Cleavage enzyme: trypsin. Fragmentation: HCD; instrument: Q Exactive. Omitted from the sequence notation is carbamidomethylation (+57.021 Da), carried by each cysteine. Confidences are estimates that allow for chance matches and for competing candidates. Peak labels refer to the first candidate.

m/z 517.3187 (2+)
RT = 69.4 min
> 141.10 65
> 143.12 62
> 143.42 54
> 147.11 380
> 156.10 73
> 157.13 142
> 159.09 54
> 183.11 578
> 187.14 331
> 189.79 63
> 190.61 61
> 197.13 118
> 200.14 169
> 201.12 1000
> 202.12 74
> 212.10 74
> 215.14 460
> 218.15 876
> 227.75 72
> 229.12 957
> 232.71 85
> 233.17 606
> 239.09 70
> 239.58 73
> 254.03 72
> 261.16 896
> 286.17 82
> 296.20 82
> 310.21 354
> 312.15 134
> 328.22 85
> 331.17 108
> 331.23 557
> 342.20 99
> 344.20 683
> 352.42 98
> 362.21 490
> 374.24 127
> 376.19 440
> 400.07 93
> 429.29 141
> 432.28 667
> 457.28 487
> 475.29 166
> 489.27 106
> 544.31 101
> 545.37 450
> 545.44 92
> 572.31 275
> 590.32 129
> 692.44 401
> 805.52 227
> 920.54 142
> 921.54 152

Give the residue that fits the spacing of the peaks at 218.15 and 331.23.
The match is leucine or isoleucine (L/I): gap 113.08, residue mass 113.08.

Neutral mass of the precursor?
M = (m/z − 1.00728) × 2 = 1032.623 Da.

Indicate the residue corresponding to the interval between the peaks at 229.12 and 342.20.
The peaks are 113.08 apart, matching leucine or isoleucine (L/I) with residue mass 113.08.

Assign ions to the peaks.
y1: 147.11
int(LT-CO): 187.14
int(LT-H2O): 197.13
y2-H2O: 200.14
a2: 201.12
a2 13C: 202.12
int(LT): 215.14
y2: 218.15
b2: 229.12
int(LF-CO): 233.17
int(LF): 261.16
int(TIA): 286.17
int(LTI-H2O): 310.21
int(LTI): 328.22
y3: 331.23
b3: 342.20
int(FLT-H2O): 344.20
int(FLT): 362.21
int(LFL): 374.24
int(DLF): 376.19
y4: 432.28
int(LFLT): 475.29
b4: 489.27
y5: 545.37
y6: 692.44
y7: 805.52
y8: 920.54
y8 13C: 921.54

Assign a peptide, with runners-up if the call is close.
LDLFLTIAK - confident, 99%

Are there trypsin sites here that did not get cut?
No missed cleavages.

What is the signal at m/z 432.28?
The signal at m/z 432.28 corresponds to y4, namely the last 4 residues (TIAK), charge 1+.

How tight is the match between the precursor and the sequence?
A theoretical m/z of 517.3182 puts the error at +0.9 ppm.

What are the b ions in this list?
b2, b3 and b4.